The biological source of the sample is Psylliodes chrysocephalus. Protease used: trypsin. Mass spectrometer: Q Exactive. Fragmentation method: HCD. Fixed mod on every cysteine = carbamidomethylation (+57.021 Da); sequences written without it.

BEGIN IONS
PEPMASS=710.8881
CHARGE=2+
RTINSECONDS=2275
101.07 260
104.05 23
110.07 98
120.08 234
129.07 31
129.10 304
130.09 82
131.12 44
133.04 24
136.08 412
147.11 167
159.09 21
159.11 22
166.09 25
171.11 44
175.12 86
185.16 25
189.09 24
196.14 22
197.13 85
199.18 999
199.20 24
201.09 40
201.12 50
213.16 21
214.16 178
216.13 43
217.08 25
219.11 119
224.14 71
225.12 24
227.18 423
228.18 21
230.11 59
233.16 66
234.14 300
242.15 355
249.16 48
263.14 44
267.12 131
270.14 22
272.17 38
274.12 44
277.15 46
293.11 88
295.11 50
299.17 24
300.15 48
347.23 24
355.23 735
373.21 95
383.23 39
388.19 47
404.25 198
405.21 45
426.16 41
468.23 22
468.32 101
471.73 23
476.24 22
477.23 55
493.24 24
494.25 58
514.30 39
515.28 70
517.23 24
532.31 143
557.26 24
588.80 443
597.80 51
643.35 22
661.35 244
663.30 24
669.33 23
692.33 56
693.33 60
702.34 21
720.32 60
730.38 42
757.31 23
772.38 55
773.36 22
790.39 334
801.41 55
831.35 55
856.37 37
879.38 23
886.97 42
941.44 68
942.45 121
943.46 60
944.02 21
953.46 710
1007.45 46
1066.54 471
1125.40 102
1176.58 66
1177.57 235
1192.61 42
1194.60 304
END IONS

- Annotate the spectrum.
  147.11 -> y1, 234.14 -> y2, 347.23 -> y3, 404.25 -> y4, 532.31 -> y5, 661.35 -> y6, 790.39 -> y7, 953.46 -> y8, 477.23 -> y8(2+), 1066.54 -> y9, 1194.60 -> y10, 597.80 -> y10(2+), 227.18 -> b2, 355.23 -> b3, 468.32 -> b4, 129.10 -> y1-H2O, 130.09 -> y1-NH3, 216.13 -> y2-H2O, 514.30 -> y5-H2O, 515.28 -> y5-NH3, 643.35 -> y6-H2O, 772.38 -> y7-H2O, 773.36 -> y7-NH3, 468.23 -> y8-H2O(2+), 1176.58 -> y10-H2O, 1177.57 -> y10-NH3, 588.80 -> y10-H2O(2+), 199.18 -> a2, 171.11 -> GI internal, 201.12 -> IS internal, 214.16 -> IQ-CO internal, 242.15 -> IQ internal, 249.16 -> LY-CO internal, 277.15 -> LY internal, 293.11 -> YE internal, 299.17 -> QGI internal, 101.07 -> imm(Q), 136.08 -> imm(Y)

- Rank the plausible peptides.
  IIQLYEEQGISK
P(correct): 0.99

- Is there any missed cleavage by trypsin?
  The peptide contains none.

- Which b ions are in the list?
  b2, b3 and b4.